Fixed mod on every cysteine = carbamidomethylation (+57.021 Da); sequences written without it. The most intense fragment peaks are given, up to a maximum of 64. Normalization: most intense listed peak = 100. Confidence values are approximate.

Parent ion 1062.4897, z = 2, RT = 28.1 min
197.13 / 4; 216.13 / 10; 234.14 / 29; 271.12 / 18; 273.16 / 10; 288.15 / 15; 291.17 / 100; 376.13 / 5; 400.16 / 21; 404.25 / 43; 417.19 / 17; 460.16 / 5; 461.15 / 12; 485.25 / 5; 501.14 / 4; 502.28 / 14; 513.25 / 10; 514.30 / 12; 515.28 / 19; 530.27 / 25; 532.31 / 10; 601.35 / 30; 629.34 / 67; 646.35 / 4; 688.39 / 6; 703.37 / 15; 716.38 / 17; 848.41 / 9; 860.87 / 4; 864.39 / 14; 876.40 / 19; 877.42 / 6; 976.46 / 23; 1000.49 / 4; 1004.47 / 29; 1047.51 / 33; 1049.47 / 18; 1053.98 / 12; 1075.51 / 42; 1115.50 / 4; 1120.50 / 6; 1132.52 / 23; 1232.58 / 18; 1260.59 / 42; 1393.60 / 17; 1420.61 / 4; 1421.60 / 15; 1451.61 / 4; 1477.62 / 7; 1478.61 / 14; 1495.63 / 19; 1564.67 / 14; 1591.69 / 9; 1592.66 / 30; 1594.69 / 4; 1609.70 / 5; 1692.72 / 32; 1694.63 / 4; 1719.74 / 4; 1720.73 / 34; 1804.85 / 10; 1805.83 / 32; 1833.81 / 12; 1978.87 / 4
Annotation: 234.14 [y2 +SK]; 291.17 [y3 +G]; 404.25 [y4 +I]; 532.31 [y5 +Q]; 864.39 [y8 +CGN(+0.98)]; 1049.47 [y10 +GQ]; 1120.50 [y11 +A]; 1495.63 [y14 +SCQ]; 1594.69 [y15 +V]; 288.15 [b2 +MR]; 417.19 [b3 +E]; 530.27 [b4 +I]; 629.34 [b5 +V]; 716.38 [b6 +S]; 876.40 [b7 +C]; 1004.47 [b8 +Q]; 1075.51 [b9 +A]; 1132.52 [b10 +G]; 1260.59 [b11 +Q]; 1420.61 [b12 +C]; 1477.62 [b13 +G]; 1592.66 [b14 +N(+0.98)]; 1720.73 [b15 +Q]; 860.87 [b15²⁺]; 1833.81 [b16 +I]; 216.13 [y2-H2O]; 273.16 [y3-H2O]; 514.30 [y5-H2O]; 515.28 [y5-NH3]; 1478.61 [y14-NH3]; 271.12 [b2-NH3]; 400.16 [b3-NH3]; 513.25 [b4-NH3]; 1115.50 [b10-NH3]; 502.28 [a4]; 601.35 [a5]; 688.39 [a6]; 848.41 [a7]; 976.46 [a8]; 1047.51 [a9]; 1232.58 [a11]; 1564.67 [a14]; 1692.72 [a15]; 1053.98 [parent-NH3²⁺]; 376.13 [internal SCQ]; 461.15 [internal QCGN(+0.98)]
Peptide call: MREIVSCQAGQCGN(+0.98)QIGSK (prob. 0.95)
Mass error: +4.3 ppm; Intensity explained: 86%; Cleavages seen: 16 of 18; Stretches of unproven order: M1-R2, S18-K19

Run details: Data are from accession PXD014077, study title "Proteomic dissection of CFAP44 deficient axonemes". The biological source of the sample is Leishmania mexicana MHOM/GT/2001/U1103. Protein cleavage by trypsin. Acquisition details: instrument Q Exactive, fragmentation HCD.